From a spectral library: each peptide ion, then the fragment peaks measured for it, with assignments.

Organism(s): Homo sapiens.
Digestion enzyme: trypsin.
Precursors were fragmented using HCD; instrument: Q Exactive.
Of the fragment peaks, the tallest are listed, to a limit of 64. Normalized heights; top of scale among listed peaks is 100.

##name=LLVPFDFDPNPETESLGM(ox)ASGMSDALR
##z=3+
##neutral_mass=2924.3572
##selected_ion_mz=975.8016
|| mz || Abundance || Annotation ||
|| 205.065 || 8 || int GM(ox) ||
|| 212.104 || 9 || int PN ||
|| 217.134 || 7 || int PF-CO ||
|| 227.104 || 12 || int PE ||
|| 227.176 || 100 || b2+ ||
|| 231.098 || 5 || int ET ||
|| 245.129 || 7 || int PF ||
|| 276.102 || 5 || int GM(ox)A ||
|| 281.223 || 6 ||  ||
|| 288.204 || 7 || y2+ ||
|| 300.120 || 13 ||  ||
|| 310.141 || 15 || int PET-H2O ||
|| 326.245 || 25 || b3+ ||
|| 328.151 || 9 || int PET ||
|| 359.242 || 32 || y3+ ||
|| 360.157 || 28 || int PFD ||
|| 439.182 || 6 ||  ||
|| 457.195 || 5 || int PETE ||
|| 462.201 || 6 ||  ||
|| 474.269 || 13 || y4+ ||
|| 507.226 || 9 || int PFDF ||
|| 526.215 || 8 ||  ||
|| 533.239 || 7 ||  ||
|| 544.227 || 5 || int PETES ||
|| 561.302 || 28 || y5+ ||
|| 622.253 || 76 || int PFDFD ||
|| 636.268 || 5 ||  ||
|| 679.784 || 5 ||  ||
|| 692.344 || 14 || y6+ ||
|| 698.317 || 19 ||  ||
|| 721.322 || 9 ||  ||
|| 733.398 || 6 ||  ||
|| 737.309 || 5 ||  ||
|| 749.364 || 67 || y7+ ||
|| 832.463 || 11 || b7+ ||
|| 833.349 || 35 ||  ||
|| 836.396 || 85 || y8+ ||
|| 884.399 || 5 || y17++ ||
|| 884.902 || 9 || y17++ isotope ||
|| 907.433 || 58 || y9+ ||
|| 932.416 || 8 || y18-H2O++ ||
|| 947.493 || 14 || b8+ ||
|| 958.453 || 6 ||  ||
|| 990.469 || 16 || y10-CH4SO+ ||
|| 1047.493 || 71 || y11-CH4SO+ ||
|| 1054.471 || 19 || y10+ ||
|| 1059.442 || 12 ||  ||
|| 1093.479 || 5 || y11-H2O+ ||
|| 1102.491 || 5 ||  ||
|| 1103.500 || 6 ||  ||
|| 1111.492 || 84 || y11+ ||
|| 1158.590 || 26 || b10+ ||
|| 1215.574 || 5 ||  ||
|| 1224.575 || 14 || y12+ ||
|| 1247.616 || 7 || y13-CH4SO+ ||
|| 1248.615 || 8 || y13-CH4SO+ isotope ||
|| 1311.608 || 16 || y13+ ||
|| 1358.556 || 10 ||  ||
|| 1384.689 || 8 || b12+ ||
|| 1440.647 || 5 || y14+ ||
|| 1541.697 || 7 || y15+ ||
|| 1704.800 || 5 ||  ||
|| 1767.790 || 7 || y17+ ||
|| 1978.890 || 6 || y19+ ||
END
Probability correct: 99%

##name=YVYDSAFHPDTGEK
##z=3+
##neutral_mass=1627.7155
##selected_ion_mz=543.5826
|| mz || Abundance || Annotation ||
|| 120.082 || 24 || imm F ||
|| 129.103 || 12 || y1-H2O+ ||
|| 130.066 || 5 ||  ||
|| 130.087 || 5 || y1-NH3+ ||
|| 133.061 || 4 ||  ||
|| 136.076 || 100 || imm Y ||
|| 143.119 || 7 ||  ||
|| 147.114 || 10 || y1+ ||
|| 169.134 || 4 ||  ||
|| 175.120 || 18 ||  ||
|| 197.130 || 4 ||  ||
|| 201.124 || 4 ||  ||
|| 233.093 || 4 ||  ||
|| 235.145 || 82 || a2+ ||
|| 243.146 || 13 ||  ||
|| 251.104 || 5 || int YD-CO ||
|| 256.094 || 4 ||  ||
|| 258.161 || 5 ||  ||
|| 263.140 || 15 || b2+ ||
|| 279.099 || 11 || int YD ||
|| 288.204 || 4 ||  ||
|| 289.163 || 6 ||  ||
|| 298.153 || 4 ||  ||
|| 347.169 || 7 ||  ||
|| 348.121 || 4 || int YDS-H2O ||
|| 366.132 || 4 || int YDS ||
|| 388.232 || 8 ||  ||
|| 400.233 || 5 ||  ||
|| 418.208 || 5 ||  ||
|| 419.158 || 4 ||  ||
|| 434.227 || 20 || y4+ ||
|| 483.269 || 6 ||  ||
|| 485.285 || 38 ||  ||
|| 487.229 || 4 ||  ||
|| 505.239 || 4 ||  ||
|| 556.249 || 7 ||  ||
|| 574.261 || 9 ||  ||
|| 592.272 || 4 ||  ||
|| 601.276 || 5 ||  ||
|| 602.271 || 9 || y11++ ||
|| 628.297 || 4 || y6-H2O+ ||
|| 646.307 || 49 || y6+ ||
|| 672.351 || 4 ||  ||
|| 674.798 || 4 || y12-H2O++ ||
|| 683.803 || 20 || y12++ ||
|| 684.305 || 21 || y12++ isotope ||
|| 689.377 || 4 ||  ||
|| 693.302 || 7 ||  ||
|| 700.344 || 5 ||  ||
|| 711.381 || 4 ||  ||
|| 721.298 || 10 ||  ||
|| 733.336 || 4 || y13++ ||
|| 762.325 || 4 ||  ||
|| 765.356 || 4 || y7-H2O+ ||
|| 776.410 || 7 ||  ||
|| 783.368 || 15 || y7+ ||
|| 826.413 || 6 ||  ||
|| 828.405 || 10 ||  ||
|| 833.358 || 4 ||  ||
|| 930.437 || 10 || y8+ ||
|| 933.381 || 5 ||  ||
|| 1088.509 || 7 || y10+ ||
|| 1203.532 || 4 || y11+ ||
|| 1220.491 || 4 ||  ||
END
Probability correct: 99%

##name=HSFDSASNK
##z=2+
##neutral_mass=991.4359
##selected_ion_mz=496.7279
|| mz || Abundance || Annotation ||
|| 70.066 || 48 ||  ||
|| 72.082 || 15 ||  ||
|| 74.061 || 6 ||  ||
|| 83.061 || 8 ||  ||
|| 84.045 || 12 ||  ||
|| 84.082 || 40 || imm K-NH3 ||
|| 86.097 || 20 ||  ||
|| 87.056 || 7 || imm N ||
|| 87.080 || 5 ||  ||
|| 91.972 || 8 ||  ||
|| 105.067 || 5 ||  ||
|| 110.068 || 5 ||  ||
|| 110.072 || 100 || imm H ||
|| 112.088 || 9 ||  ||
|| 113.072 || 4 ||  ||
|| 127.087 || 9 ||  ||
|| 128.082 || 5 ||  ||
|| 129.103 || 70 || y1-H2O+ ||
|| 130.087 || 15 || y1-NH3+ ||
|| 131.082 || 6 ||  ||
|| 136.076 || 11 ||  ||
|| 147.077 || 5 ||  ||
|| 147.113 || 29 || y1+ ||
|| 152.082 || 5 ||  ||
|| 154.098 || 12 ||  ||
|| 155.082 || 32 ||  ||
|| 157.134 || 7 ||  ||
|| 158.093 || 10 ||  ||
|| 159.077 || 5 ||  ||
|| 161.093 || 4 ||  ||
|| 171.113 || 5 ||  ||
|| 172.109 || 14 ||  ||
|| 173.129 || 13 ||  ||
|| 175.120 || 37 ||  ||
|| 182.093 || 17 ||  ||
|| 183.077 || 7 ||  ||
|| 200.104 || 8 ||  ||
|| 201.124 || 6 ||  ||
|| 202.120 || 6 ||  ||
|| 207.114 || 6 ||  ||
|| 209.092 || 6 ||  ||
|| 225.099 || 17 || b2+ ||
|| 226.119 || 14 ||  ||
|| 226.156 || 9 ||  ||
|| 244.166 || 45 ||  ||
|| 245.125 || 18 ||  ||
|| 261.156 || 7 || y2+ ||
|| 304.162 || 6 ||  ||
|| 310.177 || 11 ||  ||
|| 315.167 || 8 ||  ||
|| 357.635 || 5 ||  ||
|| 387.685 || 7 ||  ||
|| 396.692 || 19 ||  ||
|| 398.214 || 4 ||  ||
|| 462.201 || 5 ||  ||
|| 479.225 || 5 ||  ||
|| 487.197 || 6 || b4+ ||
|| 487.235 || 12 ||  ||
|| 487.724 || 14 || parent-H2O++ ||
|| 506.259 || 7 || y5+ ||
|| 627.255 || 4 || b6-H2O+ ||
|| 768.353 || 10 || y7+ ||
|| 792.375 || 26 ||  ||
|| 855.384 || 10 || y8+ ||
END
Probability correct: 99%

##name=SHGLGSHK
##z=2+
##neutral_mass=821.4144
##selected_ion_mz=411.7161
|| mz || Abundance || Annotation ||
|| 60.045 || 3 || a1+ ||
|| 60.057 || 3 ||  ||
|| 70.066 || 14 ||  ||
|| 84.082 || 46 || imm K-NH3 ||
|| 91.971 || 3 ||  ||
|| 101.108 || 7 || imm K ||
|| 110.072 || 68 || imm H ||
|| 112.088 || 2 ||  ||
|| 122.072 || 3 ||  ||
|| 129.103 || 31 || y1-H2O+ ||
|| 130.087 || 18 || y1-NH3+ ||
|| 132.103 || 5 ||  ||
|| 133.062 || 3 ||  ||
|| 138.067 || 4 ||  ||
|| 147.113 || 27 || y1+ ||
|| 150.067 || 3 ||  ||
|| 152.083 || 7 ||  ||
|| 156.078 || 6 ||  ||
|| 166.062 || 7 ||  ||
|| 167.094 || 10 || int HG-CO ||
|| 175.120 || 5 ||  ||
|| 179.094 || 8 ||  ||
|| 180.078 || 3 ||  ||
|| 181.109 || 7 ||  ||
|| 195.089 || 12 || int HG ||
|| 197.104 || 24 || a2+ ||
|| 204.135 || 4 ||  ||
|| 207.088 || 8 || b2-H2O+ ||
|| 208.073 || 25 ||  ||
|| 209.104 || 12 ||  ||
|| 225.099 || 100 || b2+ ||
|| 246.100 || 2 ||  ||
|| 262.131 || 3 ||  ||
|| 264.110 || 3 || b3-H2O+ ||
|| 266.162 || 8 || y2-H2O+ ||
|| 282.121 || 14 || b3+ ||
|| 284.173 || 6 || y2+ ||
|| 301.189 || 12 ||  ||
|| 315.660 || 2 ||  ||
|| 324.666 || 4 ||  ||
|| 347.669 || 4 ||  ||
|| 359.194 || 11 || y7-H2O++ ||
|| 368.200 || 18 || y7++ ||
|| 376.187 || 5 ||  ||
|| 385.192 || 16 ||  ||
|| 394.174 || 4 ||  ||
|| 394.197 || 3 ||  ||
|| 395.204 || 6 || b4+ ||
|| 402.712 || 7 || parent-H2O++ ||
|| 424.232 || 6 || a5+ ||
|| 428.227 || 5 || y4+ ||
|| 434.217 || 4 || b5-H2O+ ||
|| 452.227 || 13 || b5+ ||
|| 470.238 || 5 ||  ||
|| 521.249 || 3 || b6-H2O+ ||
|| 523.228 || 9 ||  ||
|| 539.261 || 5 || b6+ ||
|| 541.311 || 6 || y5+ ||
|| 580.322 || 12 || y6-H2O+ ||
|| 598.333 || 33 || y6+ ||
|| 615.312 || 5 ||  ||
|| 686.349 || 2 ||  ||
|| 694.328 || 2 ||  ||
|| 707.092 || 2 ||  ||
END
Probability correct: 99%